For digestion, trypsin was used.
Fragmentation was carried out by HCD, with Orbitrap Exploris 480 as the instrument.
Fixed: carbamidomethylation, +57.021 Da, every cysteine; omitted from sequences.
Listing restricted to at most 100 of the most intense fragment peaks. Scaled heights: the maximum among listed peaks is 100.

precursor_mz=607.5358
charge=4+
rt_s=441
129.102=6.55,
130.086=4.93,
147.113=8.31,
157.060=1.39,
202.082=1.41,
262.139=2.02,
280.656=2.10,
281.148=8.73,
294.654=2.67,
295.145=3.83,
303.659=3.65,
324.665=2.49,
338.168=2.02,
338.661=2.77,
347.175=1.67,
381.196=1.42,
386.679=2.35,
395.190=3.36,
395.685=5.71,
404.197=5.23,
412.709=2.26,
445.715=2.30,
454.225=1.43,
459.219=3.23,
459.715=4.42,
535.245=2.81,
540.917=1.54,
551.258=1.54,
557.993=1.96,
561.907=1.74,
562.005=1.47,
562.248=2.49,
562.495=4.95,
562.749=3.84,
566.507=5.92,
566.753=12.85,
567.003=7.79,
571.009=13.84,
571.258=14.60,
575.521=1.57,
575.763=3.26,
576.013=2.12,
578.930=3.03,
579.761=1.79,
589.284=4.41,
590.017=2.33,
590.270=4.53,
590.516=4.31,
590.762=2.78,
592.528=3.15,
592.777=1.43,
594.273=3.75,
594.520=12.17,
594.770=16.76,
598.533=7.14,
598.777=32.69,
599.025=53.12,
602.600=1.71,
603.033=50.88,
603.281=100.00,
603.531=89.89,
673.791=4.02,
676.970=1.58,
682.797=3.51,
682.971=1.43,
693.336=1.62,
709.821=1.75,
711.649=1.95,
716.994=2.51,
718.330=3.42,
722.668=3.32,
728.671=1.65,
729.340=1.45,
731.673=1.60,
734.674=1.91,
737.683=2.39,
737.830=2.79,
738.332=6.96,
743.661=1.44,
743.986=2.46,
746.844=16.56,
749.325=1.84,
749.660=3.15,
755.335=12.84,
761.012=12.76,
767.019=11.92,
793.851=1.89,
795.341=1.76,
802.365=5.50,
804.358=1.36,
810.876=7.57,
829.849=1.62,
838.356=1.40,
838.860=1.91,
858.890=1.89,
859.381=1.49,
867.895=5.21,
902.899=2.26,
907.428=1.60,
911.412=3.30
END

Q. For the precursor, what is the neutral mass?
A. That works out to 2426.114 Da: (m/z − 1.00728) × 4.

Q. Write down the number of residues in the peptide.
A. The peptide is 23 residues long.

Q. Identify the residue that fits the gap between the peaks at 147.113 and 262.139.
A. Here the gap is 115.026, a match for aspartate (D) with its residue mass of 115.027.

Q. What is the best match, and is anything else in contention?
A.
1) QPRSHSNQGGGRNGSSSRNSNDK [secure, 99%]

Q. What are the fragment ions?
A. p-NH3^4 at 603.281; p-NH3^4 M+1 at 603.531; p-H2O^4 at 603.033; y15^2 at 746.844; b22^3 at 761.012; y22^3 at 767.019; y1 at 147.113; y16^2 at 810.876; y15-NH3^2 at 738.332; y1-H2O at 129.102; b7-NH3^2 at 395.685; b7^2 at 404.197; y17^2 at 867.895; y1-NH3 at 130.086; b8-NH3^2 at 459.715; b5-NH3 at 589.284; b5-NH3^2 at 295.145; b5^2 at 303.659; y14^2 at 718.330; b7-H2O^2 at 395.190; b21^3 at 722.668; y18^2 at 911.412; b8-H2O^2 at 459.219; y17^3 at 578.930; y15-H2O^2 at 737.830; b6-NH3^2 at 338.661; b5-H2O^2 at 294.654; y18-NH3^2 at 902.899; y2 at 262.139; b6-H2O^2 at 338.168; y21^3 at 734.674; y17-H2O^2 at 858.890; y14-NH3^2 at 709.821; b6^2 at 347.175; b6 at 693.336; y8 at 907.428; y22^4 at 575.521; y16^3 at 540.917; y21^4 at 551.258; y17-NH3^2 at 859.381; int RSH at 381.196; int SN at 202.082